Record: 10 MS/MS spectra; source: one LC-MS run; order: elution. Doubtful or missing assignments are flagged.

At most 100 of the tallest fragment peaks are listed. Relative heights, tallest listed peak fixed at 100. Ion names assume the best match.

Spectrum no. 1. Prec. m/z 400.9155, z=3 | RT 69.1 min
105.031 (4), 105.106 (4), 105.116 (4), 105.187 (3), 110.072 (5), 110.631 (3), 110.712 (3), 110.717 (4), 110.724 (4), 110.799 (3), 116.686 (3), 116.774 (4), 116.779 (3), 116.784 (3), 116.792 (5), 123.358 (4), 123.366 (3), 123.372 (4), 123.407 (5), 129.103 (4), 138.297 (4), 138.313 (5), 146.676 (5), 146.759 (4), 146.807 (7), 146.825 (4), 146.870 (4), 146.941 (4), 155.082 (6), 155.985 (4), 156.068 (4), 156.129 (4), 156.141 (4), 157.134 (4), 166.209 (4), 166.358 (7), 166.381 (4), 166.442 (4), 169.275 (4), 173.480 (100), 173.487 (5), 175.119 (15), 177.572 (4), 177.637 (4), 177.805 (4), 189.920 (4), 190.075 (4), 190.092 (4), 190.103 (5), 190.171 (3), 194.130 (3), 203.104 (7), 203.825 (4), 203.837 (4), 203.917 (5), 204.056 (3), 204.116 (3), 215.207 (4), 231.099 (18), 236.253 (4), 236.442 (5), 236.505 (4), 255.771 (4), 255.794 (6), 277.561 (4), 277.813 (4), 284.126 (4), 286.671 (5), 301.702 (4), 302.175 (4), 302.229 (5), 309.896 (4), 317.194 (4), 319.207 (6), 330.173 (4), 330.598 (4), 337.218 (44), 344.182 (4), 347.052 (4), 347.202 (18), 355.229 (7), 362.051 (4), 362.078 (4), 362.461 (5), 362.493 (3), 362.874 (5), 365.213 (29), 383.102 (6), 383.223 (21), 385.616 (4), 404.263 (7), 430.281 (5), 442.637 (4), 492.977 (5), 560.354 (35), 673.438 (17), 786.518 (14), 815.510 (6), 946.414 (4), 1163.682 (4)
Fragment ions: 175.119: y1, 404.263: y3, 560.354: y5, 673.438: y6, 786.518: y7, 157.134: a2
Putative peptide: IATELLGVTKR
Estimated probability: 99%
Theoretical neutral mass: 1199.7238 Da
Intensity explained: 13%
Protein match: ATP phosphoribosyltransferase (hisG, P62364)
Residues: 122-132

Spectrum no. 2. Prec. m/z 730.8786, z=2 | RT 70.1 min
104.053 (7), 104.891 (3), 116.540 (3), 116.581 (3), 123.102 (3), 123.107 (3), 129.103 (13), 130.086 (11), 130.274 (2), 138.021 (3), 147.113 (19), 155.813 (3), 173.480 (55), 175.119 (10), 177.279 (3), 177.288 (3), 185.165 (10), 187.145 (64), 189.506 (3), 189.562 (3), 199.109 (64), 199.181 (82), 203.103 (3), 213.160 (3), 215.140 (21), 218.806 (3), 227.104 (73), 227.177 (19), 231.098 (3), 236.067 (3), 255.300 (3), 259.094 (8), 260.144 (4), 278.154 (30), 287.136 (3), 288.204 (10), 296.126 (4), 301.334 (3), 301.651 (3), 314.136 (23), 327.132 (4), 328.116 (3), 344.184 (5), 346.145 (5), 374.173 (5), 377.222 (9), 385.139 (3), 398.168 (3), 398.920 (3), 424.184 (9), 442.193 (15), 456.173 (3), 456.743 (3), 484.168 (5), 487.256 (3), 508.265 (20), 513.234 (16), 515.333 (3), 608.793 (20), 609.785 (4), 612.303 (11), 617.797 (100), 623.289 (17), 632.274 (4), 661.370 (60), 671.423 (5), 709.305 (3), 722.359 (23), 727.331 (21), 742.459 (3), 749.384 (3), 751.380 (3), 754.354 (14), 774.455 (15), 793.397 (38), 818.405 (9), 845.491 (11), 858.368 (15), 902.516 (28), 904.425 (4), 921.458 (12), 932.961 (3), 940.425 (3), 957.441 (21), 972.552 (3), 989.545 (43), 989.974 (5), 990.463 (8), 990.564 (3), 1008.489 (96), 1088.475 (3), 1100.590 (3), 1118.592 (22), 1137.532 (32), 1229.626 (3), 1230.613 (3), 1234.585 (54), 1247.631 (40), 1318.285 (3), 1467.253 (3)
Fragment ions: 147.113: y1, 278.154: y2, 377.222: y3, 508.265: y4, 623.289: y5, 722.359: y6, 793.397: y7, 921.458: y8, 1008.489: y9, 1137.532: y10, 1234.585: y11, 617.797: y11 2+, 227.177: b2, 129.103: y1-H2O, 130.086: y1-NH3, 260.144: y2-H2O, 904.425: y8-NH3, 608.793: y11-H2O 2+, 199.181: a2, 199.109: internal PE-CO, 227.104: internal PE, 287.136: internal SQA, 296.126: internal PES-H2O, 314.136: internal PES, 346.145: internal VDM, 442.193: internal PESQ, 513.234: internal PESQA, 612.303: internal PESQAV, 104.053: immonium M
Putative peptide: LIPESQAVDMVMK
Estimated probability: 99%
Theoretical neutral mass: 1459.7415 Da
Intensity explained: 56%
Protein match: Uncharacterized protein (DVU_0133, Q72FT0)
Residues: 166-178

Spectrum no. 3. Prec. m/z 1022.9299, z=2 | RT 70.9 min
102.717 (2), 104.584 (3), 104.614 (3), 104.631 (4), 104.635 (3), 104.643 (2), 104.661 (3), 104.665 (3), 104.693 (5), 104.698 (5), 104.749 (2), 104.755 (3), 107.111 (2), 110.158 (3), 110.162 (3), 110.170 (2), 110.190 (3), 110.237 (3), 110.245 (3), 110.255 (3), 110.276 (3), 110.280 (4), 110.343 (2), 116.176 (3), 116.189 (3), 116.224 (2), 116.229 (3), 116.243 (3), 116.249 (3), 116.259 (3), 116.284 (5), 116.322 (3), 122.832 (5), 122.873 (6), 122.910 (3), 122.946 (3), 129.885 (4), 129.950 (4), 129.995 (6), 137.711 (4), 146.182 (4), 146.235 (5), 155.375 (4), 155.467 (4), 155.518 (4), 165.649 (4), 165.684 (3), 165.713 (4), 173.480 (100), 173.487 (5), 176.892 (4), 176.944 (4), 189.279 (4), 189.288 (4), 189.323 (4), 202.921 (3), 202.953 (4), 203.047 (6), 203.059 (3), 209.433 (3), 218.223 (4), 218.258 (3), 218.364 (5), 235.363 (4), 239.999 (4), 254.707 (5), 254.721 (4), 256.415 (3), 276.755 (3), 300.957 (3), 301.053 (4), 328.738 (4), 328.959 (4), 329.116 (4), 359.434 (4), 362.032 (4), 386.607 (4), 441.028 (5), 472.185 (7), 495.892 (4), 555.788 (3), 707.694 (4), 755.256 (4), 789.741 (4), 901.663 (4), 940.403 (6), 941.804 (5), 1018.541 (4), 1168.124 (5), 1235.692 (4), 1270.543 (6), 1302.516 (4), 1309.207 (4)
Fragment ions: 940.403: y7, 1270.543: y10, 472.185: b5-H2O
Putative peptide: (pyro)-QGYGTADVGC(cam)IGYEC(cam)FHK
Estimated probability: 60%

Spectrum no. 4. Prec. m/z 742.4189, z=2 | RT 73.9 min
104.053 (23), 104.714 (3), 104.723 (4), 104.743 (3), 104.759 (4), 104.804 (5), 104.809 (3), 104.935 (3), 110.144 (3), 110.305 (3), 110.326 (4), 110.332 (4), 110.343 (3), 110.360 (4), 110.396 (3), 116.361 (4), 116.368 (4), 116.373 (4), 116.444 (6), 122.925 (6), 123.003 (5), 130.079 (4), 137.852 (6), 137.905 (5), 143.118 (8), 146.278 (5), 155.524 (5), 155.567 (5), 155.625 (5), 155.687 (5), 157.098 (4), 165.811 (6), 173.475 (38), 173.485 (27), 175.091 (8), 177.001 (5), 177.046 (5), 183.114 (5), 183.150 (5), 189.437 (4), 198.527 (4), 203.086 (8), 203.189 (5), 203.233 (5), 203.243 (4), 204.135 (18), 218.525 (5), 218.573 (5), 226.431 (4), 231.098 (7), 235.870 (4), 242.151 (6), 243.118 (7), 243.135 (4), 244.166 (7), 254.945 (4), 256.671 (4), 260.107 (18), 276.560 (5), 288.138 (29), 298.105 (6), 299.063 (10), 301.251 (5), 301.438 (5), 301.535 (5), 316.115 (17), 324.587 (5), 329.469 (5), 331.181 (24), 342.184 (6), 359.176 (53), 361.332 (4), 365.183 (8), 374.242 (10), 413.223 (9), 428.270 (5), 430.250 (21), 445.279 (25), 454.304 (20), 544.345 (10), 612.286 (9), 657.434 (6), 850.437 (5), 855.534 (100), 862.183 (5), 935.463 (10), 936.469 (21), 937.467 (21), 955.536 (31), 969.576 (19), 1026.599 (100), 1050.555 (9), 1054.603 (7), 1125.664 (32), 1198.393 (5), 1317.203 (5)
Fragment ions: 204.135: y2, 374.242: y4, 445.279: y5, 544.345: y6, 657.434: y7, 855.534: y9, 428.270: y9 2+, 969.576: y10, 1026.599: y11, 1125.664: y12, 157.098: b2, 288.138: b3, 359.176: b4, 612.286: b7-NH3, 331.181: a4, 175.091: internal MA-CO, 203.086: internal MA, 242.151: internal AGL, 260.107: internal GMA, 104.053: immonium M
Putative peptide: VGMAVGNPTLVAGLGK
Estimated probability: 99%
Theoretical neutral mass: 1482.8228 Da
Intensity explained: 48%
Protein match: LL-diaminopimelate aminotransferase (dapL, Q72BI1)
Residues: 251-266
Apparently also in the isolation window: EGELVVELC(cam)PIPK, charge 2, m/z 741.90; its peaks: 244.166: y2, 316.115: b3, 454.304: y4, 955.536: y8, 1054.603: y9

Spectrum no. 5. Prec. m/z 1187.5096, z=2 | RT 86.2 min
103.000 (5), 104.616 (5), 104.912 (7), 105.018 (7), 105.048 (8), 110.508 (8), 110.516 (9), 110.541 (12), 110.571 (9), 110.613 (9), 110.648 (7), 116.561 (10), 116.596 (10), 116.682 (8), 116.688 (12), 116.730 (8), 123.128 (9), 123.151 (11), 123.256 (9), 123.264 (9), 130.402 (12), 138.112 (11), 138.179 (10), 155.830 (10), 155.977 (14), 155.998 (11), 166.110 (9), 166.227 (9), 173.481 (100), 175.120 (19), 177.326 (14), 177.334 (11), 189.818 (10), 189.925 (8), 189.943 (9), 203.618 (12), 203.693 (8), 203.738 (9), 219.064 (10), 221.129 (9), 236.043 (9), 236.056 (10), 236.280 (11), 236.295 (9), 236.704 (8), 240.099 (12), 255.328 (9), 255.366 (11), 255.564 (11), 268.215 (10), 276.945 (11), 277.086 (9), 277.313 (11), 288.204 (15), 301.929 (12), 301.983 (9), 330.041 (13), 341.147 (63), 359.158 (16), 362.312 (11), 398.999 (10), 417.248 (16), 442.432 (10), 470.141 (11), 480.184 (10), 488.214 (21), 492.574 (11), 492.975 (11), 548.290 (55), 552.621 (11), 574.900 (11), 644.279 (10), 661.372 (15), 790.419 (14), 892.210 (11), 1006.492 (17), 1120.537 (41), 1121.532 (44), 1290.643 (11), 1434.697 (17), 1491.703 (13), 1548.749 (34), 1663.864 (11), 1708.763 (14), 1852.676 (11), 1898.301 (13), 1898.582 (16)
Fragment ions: 175.120: y1, 288.204: y2, 417.248: y3, 548.290: y4, 661.372: y5, 790.419: y6, 1006.492: y8, 1120.537: y9, 1290.643: y11, 1434.697: y13, 1548.749: y15, 1708.763: y16, 359.158: b3, 240.099: b2-H2O, 341.147: b3-H2O, 488.214: b4-H2O, 1121.532: y9 13C
Putative peptide: EQTFC(cam)C(cam)GGGSGLNTDEIMELR
Estimated probability: 99%
Theoretical neutral mass: 2373.0035 Da
Intensity explained: 35%
Protein match: Reductase, iron-sulfur binding subunit, putative (DVU_1289, Q72CJ4)
Residues: 435-455

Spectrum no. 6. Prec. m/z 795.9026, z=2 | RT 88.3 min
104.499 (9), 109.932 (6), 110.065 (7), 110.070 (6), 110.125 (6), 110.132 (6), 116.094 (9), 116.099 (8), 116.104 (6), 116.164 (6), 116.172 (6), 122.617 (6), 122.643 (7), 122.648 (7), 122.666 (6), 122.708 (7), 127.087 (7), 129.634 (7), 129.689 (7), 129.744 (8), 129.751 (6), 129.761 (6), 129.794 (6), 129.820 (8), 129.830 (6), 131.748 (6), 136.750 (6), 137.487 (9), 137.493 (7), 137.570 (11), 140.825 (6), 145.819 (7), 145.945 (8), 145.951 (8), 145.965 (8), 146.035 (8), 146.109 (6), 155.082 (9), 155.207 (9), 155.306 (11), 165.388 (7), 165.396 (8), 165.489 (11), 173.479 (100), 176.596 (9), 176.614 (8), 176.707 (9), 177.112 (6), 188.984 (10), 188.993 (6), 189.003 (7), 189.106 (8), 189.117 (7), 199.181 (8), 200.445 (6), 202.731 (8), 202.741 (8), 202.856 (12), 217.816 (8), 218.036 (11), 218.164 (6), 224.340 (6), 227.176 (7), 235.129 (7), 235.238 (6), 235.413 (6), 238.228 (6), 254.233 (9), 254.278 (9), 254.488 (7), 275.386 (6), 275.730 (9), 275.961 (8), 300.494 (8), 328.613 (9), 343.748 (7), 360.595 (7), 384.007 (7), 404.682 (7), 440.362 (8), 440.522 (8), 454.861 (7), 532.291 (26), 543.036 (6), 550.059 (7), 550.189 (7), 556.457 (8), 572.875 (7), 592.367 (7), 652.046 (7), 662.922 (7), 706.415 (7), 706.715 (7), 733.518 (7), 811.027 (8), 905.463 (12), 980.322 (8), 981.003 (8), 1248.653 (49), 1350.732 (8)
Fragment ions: 532.291: y4, 905.463: y7, 1248.653: y10, 155.082: b2, 127.087: a2
Putative peptide: GPSTPFVMELPPYR
Estimated probability: 90%
Theoretical neutral mass: 1589.7912 Da
Intensity explained: 11%
Protein match: Ferrous iron transport protein B (feoB, Q728N2)
Residues: 496-509

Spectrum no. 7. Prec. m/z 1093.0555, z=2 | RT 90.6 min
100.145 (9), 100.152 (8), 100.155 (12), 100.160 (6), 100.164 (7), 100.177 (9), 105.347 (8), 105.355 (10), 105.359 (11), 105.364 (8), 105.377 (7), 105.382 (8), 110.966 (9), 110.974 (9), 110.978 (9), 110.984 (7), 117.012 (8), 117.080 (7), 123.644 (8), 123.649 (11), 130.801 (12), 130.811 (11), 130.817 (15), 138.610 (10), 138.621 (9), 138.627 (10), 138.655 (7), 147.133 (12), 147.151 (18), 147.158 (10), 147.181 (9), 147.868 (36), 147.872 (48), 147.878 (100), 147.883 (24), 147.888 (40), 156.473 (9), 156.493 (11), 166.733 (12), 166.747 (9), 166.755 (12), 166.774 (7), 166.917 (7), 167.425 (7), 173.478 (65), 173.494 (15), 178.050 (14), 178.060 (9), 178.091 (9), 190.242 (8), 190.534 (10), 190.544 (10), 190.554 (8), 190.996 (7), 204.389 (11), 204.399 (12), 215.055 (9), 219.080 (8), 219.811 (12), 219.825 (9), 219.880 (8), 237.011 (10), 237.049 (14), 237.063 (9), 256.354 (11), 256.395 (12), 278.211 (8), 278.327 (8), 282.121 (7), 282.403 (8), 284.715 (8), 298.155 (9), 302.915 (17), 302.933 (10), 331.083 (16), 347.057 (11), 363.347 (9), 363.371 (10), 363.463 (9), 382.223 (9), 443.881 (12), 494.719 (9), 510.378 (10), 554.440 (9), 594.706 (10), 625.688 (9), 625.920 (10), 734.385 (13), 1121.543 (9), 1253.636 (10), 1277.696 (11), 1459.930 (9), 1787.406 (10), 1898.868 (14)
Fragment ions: 734.385: y7, 1277.696: y12, 219.080: b2
Putative peptide: AM(ox)LVYEANPVYALPQGSAFK
Estimated probability: 60%

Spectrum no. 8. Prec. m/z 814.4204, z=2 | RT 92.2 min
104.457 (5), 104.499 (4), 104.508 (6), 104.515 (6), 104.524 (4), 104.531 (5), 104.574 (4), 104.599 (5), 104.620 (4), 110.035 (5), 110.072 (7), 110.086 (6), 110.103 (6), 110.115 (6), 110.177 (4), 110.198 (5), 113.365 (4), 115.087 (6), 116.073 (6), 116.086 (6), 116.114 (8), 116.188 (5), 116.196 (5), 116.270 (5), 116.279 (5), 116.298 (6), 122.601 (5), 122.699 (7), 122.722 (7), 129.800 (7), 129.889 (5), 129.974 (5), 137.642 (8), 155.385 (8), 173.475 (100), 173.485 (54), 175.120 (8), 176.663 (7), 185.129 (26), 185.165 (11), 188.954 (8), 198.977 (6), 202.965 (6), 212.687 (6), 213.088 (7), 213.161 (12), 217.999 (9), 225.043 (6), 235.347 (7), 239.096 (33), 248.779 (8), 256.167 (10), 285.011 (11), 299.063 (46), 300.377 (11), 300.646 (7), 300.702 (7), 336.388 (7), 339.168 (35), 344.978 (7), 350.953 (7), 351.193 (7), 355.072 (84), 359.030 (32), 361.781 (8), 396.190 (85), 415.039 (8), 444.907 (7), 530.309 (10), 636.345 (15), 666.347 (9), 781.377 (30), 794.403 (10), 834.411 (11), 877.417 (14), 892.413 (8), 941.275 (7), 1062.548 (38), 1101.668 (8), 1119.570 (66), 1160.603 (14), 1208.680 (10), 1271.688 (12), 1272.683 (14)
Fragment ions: 666.347: y6, 781.377: y7, 1062.548: y10, 1119.570: y11, 339.168: b3, 396.190: b4
Putative peptide: (pyro)-QLNGLGPAIDGYEGLK
Estimated probability: 90%
Theoretical neutral mass: 1626.8253 Da
Intensity explained: 23%
Protein match: VacJ lipoprotein, putative (DVU_1242, Q72CP1)
Residues: 234-249

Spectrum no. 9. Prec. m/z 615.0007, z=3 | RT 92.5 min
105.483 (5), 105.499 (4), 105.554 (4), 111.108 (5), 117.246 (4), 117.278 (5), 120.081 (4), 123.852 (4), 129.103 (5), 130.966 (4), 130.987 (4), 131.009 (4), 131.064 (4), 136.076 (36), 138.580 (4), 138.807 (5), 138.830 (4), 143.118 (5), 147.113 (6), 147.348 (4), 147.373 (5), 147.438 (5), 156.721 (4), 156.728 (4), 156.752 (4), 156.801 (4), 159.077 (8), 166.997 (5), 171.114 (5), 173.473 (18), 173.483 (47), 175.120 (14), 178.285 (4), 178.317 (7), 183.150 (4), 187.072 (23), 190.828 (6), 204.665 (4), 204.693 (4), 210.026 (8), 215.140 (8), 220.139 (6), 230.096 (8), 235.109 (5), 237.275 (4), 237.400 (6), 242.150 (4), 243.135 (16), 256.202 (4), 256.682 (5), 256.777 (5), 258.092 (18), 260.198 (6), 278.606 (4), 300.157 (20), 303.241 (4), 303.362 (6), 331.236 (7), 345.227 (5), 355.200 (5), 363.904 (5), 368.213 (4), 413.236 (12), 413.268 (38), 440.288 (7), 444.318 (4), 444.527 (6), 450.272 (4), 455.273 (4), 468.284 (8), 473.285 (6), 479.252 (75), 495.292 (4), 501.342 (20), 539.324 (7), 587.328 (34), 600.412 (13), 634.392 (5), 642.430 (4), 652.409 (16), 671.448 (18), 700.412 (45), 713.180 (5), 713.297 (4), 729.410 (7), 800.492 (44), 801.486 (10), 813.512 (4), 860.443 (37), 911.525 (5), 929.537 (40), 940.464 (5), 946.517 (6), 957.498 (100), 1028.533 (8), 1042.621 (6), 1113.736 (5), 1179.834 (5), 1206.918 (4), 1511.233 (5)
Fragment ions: 175.120: y1, 345.227: y3, 473.285: y4, 587.328: y5, 700.412: y6, 860.443: y7, 957.498: y8, 479.252: y8 2+, 1028.533: y9, 355.200: b4, 468.284: b5, 652.409: b7, 455.273: y4-H2O, 940.464: y8-NH3, 450.272: b5-H2O, 634.392: b7-H2O, 440.288: a5, 136.076: immonium Y
Putative peptide: GPSLIIAYAPC(cam)INQGIR
Estimated probability: 99%
Theoretical neutral mass: 1841.9822 Da
Intensity explained: 38%
Protein match: Pyruvate:ferredoxin oxidoreductase (poR, Q726T1)
Residues: 1062-1078

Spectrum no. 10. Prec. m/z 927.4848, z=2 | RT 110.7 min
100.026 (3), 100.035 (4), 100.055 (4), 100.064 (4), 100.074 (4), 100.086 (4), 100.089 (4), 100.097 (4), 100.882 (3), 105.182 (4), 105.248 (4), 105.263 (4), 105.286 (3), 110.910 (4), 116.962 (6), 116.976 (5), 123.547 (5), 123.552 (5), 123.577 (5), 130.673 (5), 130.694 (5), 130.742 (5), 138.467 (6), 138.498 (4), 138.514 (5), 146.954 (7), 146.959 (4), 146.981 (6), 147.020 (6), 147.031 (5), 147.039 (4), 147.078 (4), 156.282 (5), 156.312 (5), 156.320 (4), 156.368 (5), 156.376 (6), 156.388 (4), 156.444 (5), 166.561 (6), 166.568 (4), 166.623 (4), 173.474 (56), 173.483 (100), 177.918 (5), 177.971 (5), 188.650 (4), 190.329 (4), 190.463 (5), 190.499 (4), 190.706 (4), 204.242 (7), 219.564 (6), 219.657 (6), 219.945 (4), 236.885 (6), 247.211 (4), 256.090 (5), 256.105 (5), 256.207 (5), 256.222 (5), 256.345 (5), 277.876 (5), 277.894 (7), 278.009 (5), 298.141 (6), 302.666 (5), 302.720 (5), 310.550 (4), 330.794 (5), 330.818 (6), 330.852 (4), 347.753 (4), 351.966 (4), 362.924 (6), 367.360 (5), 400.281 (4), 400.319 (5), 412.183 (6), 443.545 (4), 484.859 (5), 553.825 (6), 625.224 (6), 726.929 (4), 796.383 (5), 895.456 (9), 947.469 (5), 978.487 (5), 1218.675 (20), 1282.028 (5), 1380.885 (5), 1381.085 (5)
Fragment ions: 796.383: y7, 895.456: y8, 1218.675: y11
Putative peptide: (pyro)-QLPAENPLLVYC(cam)AIGGR
Estimated probability: 60%

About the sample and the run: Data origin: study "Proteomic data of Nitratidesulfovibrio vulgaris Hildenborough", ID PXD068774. Taxon: Nitratidesulfovibrio vulgaris str. Hildenborough. The study examines how the sulfonamide antibiotic sulfamethoxazole (SMX) affects the physiology and proteome of the sulfate-reducing bacterium Nitratidesulfovibrio vulgaris Hildenborough, which transforms SMX anaerobically. Triplicate cultures grown on hydrogen plus acetate with sulfate, with or without 100 µM SMX, and SMX cultures grown with lactate and sulfate were harvested in stationary phase for label-free shotgun proteomics. Sample details: strain: Hildenborough DSM 644; material: whole cell pellet; treatment: no sulfamethoxazole; dose: 0 µM; medium: hydrogen, acetate, sulfate; time: day 31, late stationary phase; extract: tryptic digest of crude extract. The sample was digested using trypsin. Spectra from Orbitrap Fusion, fragmentation method HCD.